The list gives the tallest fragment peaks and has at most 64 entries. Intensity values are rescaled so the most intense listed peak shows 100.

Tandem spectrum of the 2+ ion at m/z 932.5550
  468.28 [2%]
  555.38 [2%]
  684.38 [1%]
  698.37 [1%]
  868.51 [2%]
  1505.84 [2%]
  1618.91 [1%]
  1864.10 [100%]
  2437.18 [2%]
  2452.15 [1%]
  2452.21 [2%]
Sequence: RWLLDALPSVGTPVIVK
Confidence: toss-up
Also possible: RWILDALPSVGTPVIVK [toss-up]
Peak annotations, taking the likeliest candidate: y5 555.38; b5 684.38; b7 868.51; b14 1505.84; b15 1618.91; precursor 1864.10

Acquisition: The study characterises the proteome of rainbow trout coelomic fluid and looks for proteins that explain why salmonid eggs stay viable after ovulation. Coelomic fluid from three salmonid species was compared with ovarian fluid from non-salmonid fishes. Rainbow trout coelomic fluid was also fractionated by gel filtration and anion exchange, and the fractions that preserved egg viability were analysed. The protease used was trypsin. Acquisition instrument: timsTOF Pro.